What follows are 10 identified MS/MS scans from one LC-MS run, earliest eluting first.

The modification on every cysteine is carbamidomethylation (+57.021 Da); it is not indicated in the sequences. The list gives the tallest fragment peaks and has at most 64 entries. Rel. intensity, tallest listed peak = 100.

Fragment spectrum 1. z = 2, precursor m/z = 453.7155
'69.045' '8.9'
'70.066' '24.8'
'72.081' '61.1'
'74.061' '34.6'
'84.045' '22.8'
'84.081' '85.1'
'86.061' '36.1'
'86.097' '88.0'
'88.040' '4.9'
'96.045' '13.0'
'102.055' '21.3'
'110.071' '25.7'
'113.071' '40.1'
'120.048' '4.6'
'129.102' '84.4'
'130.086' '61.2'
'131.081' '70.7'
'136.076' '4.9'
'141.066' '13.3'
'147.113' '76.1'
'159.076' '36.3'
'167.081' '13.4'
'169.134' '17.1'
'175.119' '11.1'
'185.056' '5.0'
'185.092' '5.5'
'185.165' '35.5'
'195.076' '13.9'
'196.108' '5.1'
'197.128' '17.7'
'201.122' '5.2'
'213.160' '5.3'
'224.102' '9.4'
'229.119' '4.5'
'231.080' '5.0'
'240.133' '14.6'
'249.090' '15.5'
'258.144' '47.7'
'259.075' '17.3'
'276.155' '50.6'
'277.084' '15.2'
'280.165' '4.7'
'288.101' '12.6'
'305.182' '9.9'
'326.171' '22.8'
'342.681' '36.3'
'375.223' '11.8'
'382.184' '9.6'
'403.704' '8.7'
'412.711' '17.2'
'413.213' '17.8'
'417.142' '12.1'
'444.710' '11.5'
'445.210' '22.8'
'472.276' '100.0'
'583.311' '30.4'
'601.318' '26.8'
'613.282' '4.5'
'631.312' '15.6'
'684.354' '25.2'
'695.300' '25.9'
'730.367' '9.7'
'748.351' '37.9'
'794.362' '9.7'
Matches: {"GTM[+15.9949]EPVEK": "99%"}
Calculated mass: 905.4164 Da
Explained intensity: 67%
Labelled peaks: y_1 at 147.113; y_2 at 276.155; y_3 at 375.223; y_4 at 472.276; y_5 at 601.318; y_6 at 748.351; b_2 at 159.076; y_1-H2O at 129.102; y_1-NH3 at 130.086; y_2-H2O at 258.144; y_5-H2O at 583.311; y_6-CH4SO at 684.354; b_2-H2O at 141.066; b_3-H2O at 288.101; b_4-H2O at 417.142; a_2 at 131.081; precursor-H2O^2 at 444.710; internal PV-CO at 169.134; internal PV at 197.128; internal VE-CO at 201.122; internal VE at 229.119; internal TM[+15.9949]-H2O at 231.080; internal TM[+15.9949] at 249.090; internal M[+15.9949]E-H2O at 259.075; internal M[+15.9949]E at 277.084; internal EPV at 326.171; imm(P) at 70.066; imm(V) at 72.081; imm(T) at 74.061; imm(E-H2O) at 84.045; imm(K-NH3) at 84.081; imm(E) at 102.055

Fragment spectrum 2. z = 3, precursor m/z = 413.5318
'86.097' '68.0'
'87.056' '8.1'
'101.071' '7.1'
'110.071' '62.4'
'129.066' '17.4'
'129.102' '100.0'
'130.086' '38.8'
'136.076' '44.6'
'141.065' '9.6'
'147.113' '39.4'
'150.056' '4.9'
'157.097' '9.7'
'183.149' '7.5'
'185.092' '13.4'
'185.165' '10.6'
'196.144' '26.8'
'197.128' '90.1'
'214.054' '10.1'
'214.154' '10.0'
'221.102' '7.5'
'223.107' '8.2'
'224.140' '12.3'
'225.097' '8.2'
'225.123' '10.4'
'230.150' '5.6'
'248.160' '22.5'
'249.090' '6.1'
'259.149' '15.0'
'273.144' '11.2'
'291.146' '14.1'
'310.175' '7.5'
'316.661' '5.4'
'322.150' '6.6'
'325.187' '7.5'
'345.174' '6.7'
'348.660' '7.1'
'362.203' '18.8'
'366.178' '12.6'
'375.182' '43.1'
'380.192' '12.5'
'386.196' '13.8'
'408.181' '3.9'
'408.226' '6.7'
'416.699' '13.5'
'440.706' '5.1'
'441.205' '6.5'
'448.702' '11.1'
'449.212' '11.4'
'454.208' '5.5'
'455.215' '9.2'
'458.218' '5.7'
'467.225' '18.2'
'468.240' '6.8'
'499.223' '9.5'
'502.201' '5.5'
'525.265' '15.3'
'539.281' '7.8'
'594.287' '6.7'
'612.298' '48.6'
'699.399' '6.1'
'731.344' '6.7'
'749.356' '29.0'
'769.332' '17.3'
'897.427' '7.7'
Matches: {"QLTM[+15.9949]HSYNTK": "99%"}
Calculated mass: 1237.5761 Da
Explained intensity: 64%
Labelled peaks: y_1 at 147.113; y_2 at 248.160; y_3 at 362.203; y_4 at 525.265; y_5 at 612.298; y_6 at 749.356; y_6^2 at 375.182; y_7^2 at 448.702; y_8^2 at 499.223; y_1-H2O at 129.102; y_1-NH3 at 130.086; y_2-H2O at 230.150; y_3-NH3 at 345.174; y_5-H2O at 594.287; y_6-H2O at 731.344; y_6-H2O^2 at 366.178; y_7-CH4SO^2 at 416.699; y_8-CH4SO^2 at 467.225; b_2-H2O at 224.140; b_2-NH3 at 225.123; b_3-H2O at 325.187; b_6-H2O^2 at 348.660; a_1 at 101.071; a_2 at 214.154; internal HS at 225.097; internal TM[+15.9949] at 249.090; internal HSYN at 502.201; imm(L/I) at 86.097; imm(N) at 87.056; imm(H) at 110.071; imm(Y) at 136.076

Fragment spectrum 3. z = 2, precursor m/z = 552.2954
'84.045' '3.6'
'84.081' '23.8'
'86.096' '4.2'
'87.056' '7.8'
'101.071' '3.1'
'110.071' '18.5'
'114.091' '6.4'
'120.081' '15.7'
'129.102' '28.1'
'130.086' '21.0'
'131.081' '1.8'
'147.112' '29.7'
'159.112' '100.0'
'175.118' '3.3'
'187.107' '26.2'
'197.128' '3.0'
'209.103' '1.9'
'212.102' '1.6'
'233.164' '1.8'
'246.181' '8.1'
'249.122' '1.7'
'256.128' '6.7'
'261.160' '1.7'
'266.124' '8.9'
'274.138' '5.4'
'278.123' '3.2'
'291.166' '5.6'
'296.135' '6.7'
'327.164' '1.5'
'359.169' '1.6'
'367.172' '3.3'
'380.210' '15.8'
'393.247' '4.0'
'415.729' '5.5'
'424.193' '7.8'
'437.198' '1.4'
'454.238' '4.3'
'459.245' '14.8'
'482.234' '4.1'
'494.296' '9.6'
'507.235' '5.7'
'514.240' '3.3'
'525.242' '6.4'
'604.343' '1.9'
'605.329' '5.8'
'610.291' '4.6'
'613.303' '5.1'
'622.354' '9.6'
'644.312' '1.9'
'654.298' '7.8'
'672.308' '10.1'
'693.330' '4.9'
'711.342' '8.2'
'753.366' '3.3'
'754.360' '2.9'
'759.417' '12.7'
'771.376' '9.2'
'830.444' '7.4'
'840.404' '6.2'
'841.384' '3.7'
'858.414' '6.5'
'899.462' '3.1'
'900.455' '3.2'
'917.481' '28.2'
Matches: {"SVSAHQTFVK": "99%"}
Calculated mass: 1102.5771 Da
Explained intensity: 84%
Labelled peaks: y_1 at 147.112; y_2 at 246.181; y_3 at 393.247; y_4 at 494.296; y_5 at 622.354; y_6 at 759.417; y_6^2 at 380.210; y_7 at 830.444; y_7^2 at 415.729; y_8 at 917.481; y_8^2 at 459.245; b_2 at 187.107; b_3 at 274.138; b_5 at 482.234; b_6 at 610.291; b_7 at 711.342; b_8 at 858.414; y_1-H2O at 129.102; y_1-NH3 at 130.086; y_5-H2O at 604.343; y_5-NH3 at 605.329; y_8-H2O at 899.462; y_8-NH3 at 900.455; b_3-H2O at 256.128; b_4-H2O at 327.164; b_7-H2O at 693.330; b_8-H2O at 840.404; b_8-NH3 at 841.384; a_2 at 159.112; a_5 at 454.238; internal AH at 209.103; internal TF at 249.122; internal HQ at 266.124; internal SAH-H2O at 278.123; internal SAH at 296.135; internal HQT at 367.172; internal SAHQ at 424.193; internal HQTF at 514.240; imm(Q-NH3) at 84.045; imm(K-NH3) at 84.081; imm(Q) at 101.071; imm(H) at 110.071; imm(F) at 120.081

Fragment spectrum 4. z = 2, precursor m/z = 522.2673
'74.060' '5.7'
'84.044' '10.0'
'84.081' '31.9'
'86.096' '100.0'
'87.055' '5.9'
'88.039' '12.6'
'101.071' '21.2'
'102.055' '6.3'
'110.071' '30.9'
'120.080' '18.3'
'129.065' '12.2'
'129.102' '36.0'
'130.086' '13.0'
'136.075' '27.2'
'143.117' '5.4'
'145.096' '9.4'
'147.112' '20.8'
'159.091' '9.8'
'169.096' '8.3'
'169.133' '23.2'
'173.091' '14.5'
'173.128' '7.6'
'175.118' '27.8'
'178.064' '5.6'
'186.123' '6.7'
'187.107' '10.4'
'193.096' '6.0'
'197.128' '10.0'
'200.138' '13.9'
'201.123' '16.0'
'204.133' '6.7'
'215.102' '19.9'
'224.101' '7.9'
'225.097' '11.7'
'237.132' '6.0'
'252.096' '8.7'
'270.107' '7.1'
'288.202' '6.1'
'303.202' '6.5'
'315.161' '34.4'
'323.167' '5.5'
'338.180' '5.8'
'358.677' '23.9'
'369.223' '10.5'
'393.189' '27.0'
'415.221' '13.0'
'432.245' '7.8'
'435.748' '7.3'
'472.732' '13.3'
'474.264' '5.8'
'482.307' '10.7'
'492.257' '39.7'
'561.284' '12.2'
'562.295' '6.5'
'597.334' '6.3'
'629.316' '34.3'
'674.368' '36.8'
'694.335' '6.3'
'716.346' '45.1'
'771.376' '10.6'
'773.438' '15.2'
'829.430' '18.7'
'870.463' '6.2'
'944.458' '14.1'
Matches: {"VDLSHVSMR": "99%"}
Calculated mass: 1042.5230 Da
Explained intensity: 50%
Labelled peaks: y_1 at 175.118; y_3 at 393.189; y_4 at 492.257; y_5 at 629.316; y_5^2 at 315.161; y_6 at 716.346; y_6^2 at 358.677; y_7 at 829.430; y_8 at 944.458; y_8^2 at 472.732; b_2 at 215.102; b_4 at 415.221; a_2 at 187.107; internal LS-CO at 173.128; internal LS at 201.123; internal SH at 225.097; internal HV at 237.132; internal LSH at 338.180; imm(L/I) at 86.096; imm(D) at 88.039; imm(H) at 110.071

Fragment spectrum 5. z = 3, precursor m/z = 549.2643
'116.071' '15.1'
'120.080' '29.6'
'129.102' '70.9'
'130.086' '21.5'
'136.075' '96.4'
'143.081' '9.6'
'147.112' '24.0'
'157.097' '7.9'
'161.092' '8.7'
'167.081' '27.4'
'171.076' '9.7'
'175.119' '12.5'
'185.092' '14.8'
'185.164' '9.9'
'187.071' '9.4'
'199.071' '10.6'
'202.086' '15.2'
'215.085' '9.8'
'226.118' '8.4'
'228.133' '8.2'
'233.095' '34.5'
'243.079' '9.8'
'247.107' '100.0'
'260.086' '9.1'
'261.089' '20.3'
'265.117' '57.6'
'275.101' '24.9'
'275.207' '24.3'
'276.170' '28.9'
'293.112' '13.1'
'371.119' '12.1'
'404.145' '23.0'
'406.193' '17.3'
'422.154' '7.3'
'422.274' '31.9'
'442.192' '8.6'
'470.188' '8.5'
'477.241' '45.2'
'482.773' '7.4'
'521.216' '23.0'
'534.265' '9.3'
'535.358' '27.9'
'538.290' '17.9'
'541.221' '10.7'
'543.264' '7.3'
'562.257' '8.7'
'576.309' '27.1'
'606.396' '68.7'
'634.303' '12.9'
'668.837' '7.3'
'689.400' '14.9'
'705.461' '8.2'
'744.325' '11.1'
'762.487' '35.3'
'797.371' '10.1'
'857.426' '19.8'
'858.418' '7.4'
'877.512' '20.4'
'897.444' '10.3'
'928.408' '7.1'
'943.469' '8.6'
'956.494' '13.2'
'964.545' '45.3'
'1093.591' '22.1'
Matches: {"EYEMESDGVALFKK": "99%"}
Calculated mass: 1644.7705 Da
Explained intensity: 59%
Labelled peaks: y_1 at 147.112; y_2 at 275.207; y_3 at 422.274; y_4 at 535.358; y_5 at 606.396; y_6 at 705.461; y_7 at 762.487; y_8 at 877.512; y_9 at 964.545; y_9^2 at 482.773; y_10 at 1093.591; b_2 at 293.112; b_3 at 422.154; y_1-H2O at 129.102; y_1-NH3 at 130.086; y_10-H2O^2 at 538.290; b_2-H2O at 275.101; b_3-H2O at 404.145; a_2 at 265.117; precursor-H2O^3 at 543.264; internal GV at 157.097; internal GVA at 228.133; internal EM-CO at 233.095; internal EM-H2O at 243.079; internal SDG at 260.086; internal EM at 261.089; internal FK at 276.170; imm(F) at 120.080; imm(Y) at 136.075

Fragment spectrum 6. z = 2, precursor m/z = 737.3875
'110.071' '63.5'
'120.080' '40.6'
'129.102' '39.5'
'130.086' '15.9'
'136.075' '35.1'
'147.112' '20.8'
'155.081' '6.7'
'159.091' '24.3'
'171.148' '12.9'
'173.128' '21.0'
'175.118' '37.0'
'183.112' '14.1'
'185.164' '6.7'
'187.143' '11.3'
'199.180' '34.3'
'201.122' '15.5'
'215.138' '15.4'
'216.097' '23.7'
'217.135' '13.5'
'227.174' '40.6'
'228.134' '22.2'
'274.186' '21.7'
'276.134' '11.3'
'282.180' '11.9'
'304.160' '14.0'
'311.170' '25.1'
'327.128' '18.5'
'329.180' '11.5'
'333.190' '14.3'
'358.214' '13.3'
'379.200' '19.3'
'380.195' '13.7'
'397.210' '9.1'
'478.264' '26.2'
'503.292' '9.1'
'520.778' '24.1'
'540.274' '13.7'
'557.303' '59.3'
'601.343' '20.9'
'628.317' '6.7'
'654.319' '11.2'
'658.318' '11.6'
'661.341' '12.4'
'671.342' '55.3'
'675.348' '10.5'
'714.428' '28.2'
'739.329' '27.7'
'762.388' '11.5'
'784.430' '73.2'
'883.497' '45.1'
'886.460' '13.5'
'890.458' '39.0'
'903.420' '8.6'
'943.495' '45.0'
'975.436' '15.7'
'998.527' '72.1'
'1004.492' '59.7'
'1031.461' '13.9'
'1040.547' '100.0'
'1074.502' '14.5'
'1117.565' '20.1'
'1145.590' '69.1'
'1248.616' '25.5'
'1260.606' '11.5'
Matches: {"LSQFDVINPGEVR": "99%"}
Calculated mass: 1472.7623 Da
Explained intensity: 36%
Labelled peaks: y_1 at 175.118; y_2 at 274.186; y_5 at 557.303; y_6 at 671.342; y_7 at 784.430; y_8 at 883.497; y_9 at 998.527; y_10 at 1145.590; b_2 at 201.122; b_3 at 329.180; y_5-NH3 at 540.274; y_6-NH3 at 654.319; y_11-H2O^2 at 628.317; b_2-H2O at 183.112; b_3-H2O at 311.170; a_2 at 173.128; imm(F) at 120.080
Probably co-isolated: VGINYQPPTTVPGGDLAQVQR (3+, m/z 737.39): y_5 at 601.343; b_6 at 675.348; y_6 at 714.428; y_9 at 943.495; y_10 at 1040.547

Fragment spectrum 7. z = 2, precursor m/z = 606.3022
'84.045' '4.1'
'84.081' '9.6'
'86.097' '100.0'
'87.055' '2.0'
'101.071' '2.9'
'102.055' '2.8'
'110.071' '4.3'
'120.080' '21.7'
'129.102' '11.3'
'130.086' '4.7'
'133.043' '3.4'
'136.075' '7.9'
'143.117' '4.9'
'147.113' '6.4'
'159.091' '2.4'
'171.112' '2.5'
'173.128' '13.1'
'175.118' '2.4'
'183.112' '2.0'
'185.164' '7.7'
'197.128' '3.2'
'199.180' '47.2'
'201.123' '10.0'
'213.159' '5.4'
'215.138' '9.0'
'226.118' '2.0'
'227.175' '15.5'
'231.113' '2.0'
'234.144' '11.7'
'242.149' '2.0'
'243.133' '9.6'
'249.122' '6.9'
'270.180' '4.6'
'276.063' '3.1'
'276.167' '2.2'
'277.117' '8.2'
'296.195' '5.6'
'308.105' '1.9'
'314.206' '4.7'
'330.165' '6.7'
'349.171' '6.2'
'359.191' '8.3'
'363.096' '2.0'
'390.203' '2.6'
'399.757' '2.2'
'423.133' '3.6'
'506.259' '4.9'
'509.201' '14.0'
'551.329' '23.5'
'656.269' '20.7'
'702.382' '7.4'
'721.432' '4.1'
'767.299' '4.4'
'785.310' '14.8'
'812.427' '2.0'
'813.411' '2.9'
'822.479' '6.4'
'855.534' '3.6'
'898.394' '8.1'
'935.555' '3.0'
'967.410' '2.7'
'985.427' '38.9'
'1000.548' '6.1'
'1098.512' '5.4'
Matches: {"LLSLEFCDSK": "99%"}
Calculated mass: 1210.5904 Da
Explained intensity: 77%
Labelled peaks: y_1 at 147.113; y_2 at 234.144; y_3 at 349.171; y_4 at 509.201; y_5 at 656.269; y_6 at 785.310; y_7 at 898.394; y_8 at 985.427; y_9 at 1098.512; b_2 at 227.175; b_3 at 314.206; y_1-H2O at 129.102; y_1-NH3 at 130.086; y_6-H2O at 767.299; y_8-H2O at 967.410; b_3-H2O at 296.195; a_2 at 199.180; internal LS-CO at 173.128; internal LS-H2O at 183.112; internal LS at 201.123; internal LE-CO at 215.138; internal LE at 243.133; internal EF-CO at 249.122; internal CD at 276.063; internal EF at 277.117; internal FC at 308.105; internal SLE at 330.165; internal CDS at 363.096; internal LEF at 390.203; internal FCD at 423.133; imm(E-H2O) at 84.045; imm(K-NH3) at 84.081; imm(L/I) at 86.097; imm(E) at 102.055; imm(F) at 120.080; imm(C(cam)) at 133.043

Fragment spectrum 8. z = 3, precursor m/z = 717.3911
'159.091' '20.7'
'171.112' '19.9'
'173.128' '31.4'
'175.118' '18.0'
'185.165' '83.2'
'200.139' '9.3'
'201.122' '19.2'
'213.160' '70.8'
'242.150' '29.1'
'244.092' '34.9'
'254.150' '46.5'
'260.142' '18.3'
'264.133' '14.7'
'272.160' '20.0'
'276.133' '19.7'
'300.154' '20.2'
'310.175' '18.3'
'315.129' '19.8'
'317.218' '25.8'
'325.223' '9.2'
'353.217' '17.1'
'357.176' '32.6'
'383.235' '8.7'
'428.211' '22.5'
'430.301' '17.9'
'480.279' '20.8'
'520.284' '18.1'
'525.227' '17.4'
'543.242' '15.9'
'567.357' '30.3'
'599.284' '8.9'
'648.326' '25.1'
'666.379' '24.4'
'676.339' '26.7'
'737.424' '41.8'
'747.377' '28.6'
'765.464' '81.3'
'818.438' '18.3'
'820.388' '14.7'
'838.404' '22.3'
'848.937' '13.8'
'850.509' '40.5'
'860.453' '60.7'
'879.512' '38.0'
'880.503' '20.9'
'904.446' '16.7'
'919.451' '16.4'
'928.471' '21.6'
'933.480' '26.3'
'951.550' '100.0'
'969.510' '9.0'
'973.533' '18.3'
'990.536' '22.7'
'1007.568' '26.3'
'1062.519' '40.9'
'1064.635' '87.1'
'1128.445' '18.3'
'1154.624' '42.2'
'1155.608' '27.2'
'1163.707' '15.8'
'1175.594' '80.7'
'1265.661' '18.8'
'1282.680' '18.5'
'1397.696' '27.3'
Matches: {"VIIQDALDQFQNPTHIAVK": "99%"}
Calculated mass: 2149.1532 Da
Explained intensity: 37%
Labelled peaks: y_3 at 317.218; y_4 at 430.301; y_5 at 567.357; y_7 at 765.464; y_7^2 at 383.235; y_8 at 879.512; y_9 at 1007.568; y_10 at 1154.624; y_11 at 1282.680; y_12 at 1397.696; y_15^2 at 848.937; y_17^2 at 969.510; b_2 at 213.160; y_9-NH3 at 990.536; y_11-NH3 at 1265.661; y_13-NH3^2 at 747.377; y_16-NH3^2 at 904.446; a_2 at 185.165; internal DAL at 300.154; internal QDA at 315.129; internal IQD at 357.176; internal IQDA at 428.211; internal PTHIA at 520.284

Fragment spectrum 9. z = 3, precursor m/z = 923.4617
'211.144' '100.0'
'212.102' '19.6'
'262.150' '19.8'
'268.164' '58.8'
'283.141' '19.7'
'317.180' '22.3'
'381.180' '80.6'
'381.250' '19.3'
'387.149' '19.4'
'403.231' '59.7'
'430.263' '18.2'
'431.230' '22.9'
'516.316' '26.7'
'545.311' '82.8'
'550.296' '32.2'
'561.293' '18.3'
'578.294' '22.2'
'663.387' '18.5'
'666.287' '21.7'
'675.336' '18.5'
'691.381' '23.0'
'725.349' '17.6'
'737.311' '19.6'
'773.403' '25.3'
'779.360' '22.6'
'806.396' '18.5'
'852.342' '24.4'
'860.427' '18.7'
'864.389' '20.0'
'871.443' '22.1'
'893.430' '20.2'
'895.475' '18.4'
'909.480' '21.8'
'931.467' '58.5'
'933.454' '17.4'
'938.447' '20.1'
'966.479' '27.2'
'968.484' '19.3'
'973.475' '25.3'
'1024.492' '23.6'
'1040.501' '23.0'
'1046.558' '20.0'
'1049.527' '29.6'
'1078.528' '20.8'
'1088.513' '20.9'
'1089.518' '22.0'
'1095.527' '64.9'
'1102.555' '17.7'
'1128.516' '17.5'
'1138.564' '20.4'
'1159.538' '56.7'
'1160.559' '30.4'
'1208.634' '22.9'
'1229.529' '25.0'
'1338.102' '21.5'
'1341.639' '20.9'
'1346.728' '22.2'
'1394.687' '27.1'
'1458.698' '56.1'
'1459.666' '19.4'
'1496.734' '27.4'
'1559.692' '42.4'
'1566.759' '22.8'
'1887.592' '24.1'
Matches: {"LPLGYFFGATAATGELADNHDIISM[+15.9949]K": "90%"}
Calculated mass: 2767.3527 Da
Explained intensity: 38%
Labelled peaks: y_3 at 381.180; y_8 at 973.475; y_9 at 1088.513; y_10 at 1159.538; y_13 at 1458.698; b_2 at 211.144; b_4 at 381.250; b_6 at 691.381; b_8 at 895.475; b_15 at 1496.734; y_3-CH4SO at 317.180; y_4-CH4SO at 430.263; y_8-CH4SO at 909.480; y_11-CH4SO at 1208.634; y_13-CH4SO at 1394.687; y_17-NH3^2 at 893.430; a_6 at 663.387; internal PLG at 268.164; internal PLGY at 431.230; internal PLGYF at 578.294; y_9 isotope at 1089.518

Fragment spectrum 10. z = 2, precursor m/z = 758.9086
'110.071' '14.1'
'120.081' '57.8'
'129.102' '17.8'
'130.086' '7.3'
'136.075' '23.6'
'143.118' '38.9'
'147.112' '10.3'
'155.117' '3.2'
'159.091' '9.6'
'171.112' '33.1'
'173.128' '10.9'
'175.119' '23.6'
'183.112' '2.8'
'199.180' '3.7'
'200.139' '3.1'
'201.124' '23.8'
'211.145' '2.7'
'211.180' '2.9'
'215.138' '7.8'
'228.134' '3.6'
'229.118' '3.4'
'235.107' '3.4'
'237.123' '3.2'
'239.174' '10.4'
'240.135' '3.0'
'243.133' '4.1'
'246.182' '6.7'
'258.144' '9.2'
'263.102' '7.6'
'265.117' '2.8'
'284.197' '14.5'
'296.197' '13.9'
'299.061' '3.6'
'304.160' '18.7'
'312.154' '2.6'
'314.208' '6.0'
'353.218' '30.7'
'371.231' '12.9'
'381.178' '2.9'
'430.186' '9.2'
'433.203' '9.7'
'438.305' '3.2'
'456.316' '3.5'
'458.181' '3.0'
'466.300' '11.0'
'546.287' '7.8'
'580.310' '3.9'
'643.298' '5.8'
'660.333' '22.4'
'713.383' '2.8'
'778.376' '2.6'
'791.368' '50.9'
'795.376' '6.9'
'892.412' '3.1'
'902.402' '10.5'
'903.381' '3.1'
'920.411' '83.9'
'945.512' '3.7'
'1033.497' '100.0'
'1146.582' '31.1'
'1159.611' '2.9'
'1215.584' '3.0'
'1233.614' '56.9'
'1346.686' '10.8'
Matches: {"GILSLLEMNLEER": "99%"}
Calculated mass: 1515.7967 Da
Explained intensity: 72%
Labelled peaks: y_1 at 175.119; y_2 at 304.160; y_3 at 433.203; y_4 at 546.287; y_5 at 660.333; y_6 at 791.368; y_7 at 920.411; y_8 at 1033.497; y_9 at 1146.582; y_10 at 1233.614; y_11 at 1346.686; b_2 at 171.112; b_3 at 284.197; b_4 at 371.231; y_5-NH3 at 643.298; y_7-H2O at 902.402; y_7-NH3 at 903.381; b_4-H2O at 353.218; b_5-H2O at 466.300; a_2 at 143.118; internal LS-CO at 173.128; internal LS-H2O at 183.112; internal NL-CO at 200.139; internal LS at 201.124; internal LE-CO at 215.138; internal NL at 228.134; internal LE at 243.133; internal ILS-H2O at 296.197; internal ILS at 314.208

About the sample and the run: The specimen is from Mytilus edulis. Experimental condition: material: digestive gland mitochondria; extract: phosphoprotein enrichment; treatment: hypoxia-reoxygenation (10 min anoxia, 15 min reoxygenation). Peptides were produced with trypsin as the protease. These spectra were measured on Q Exactive.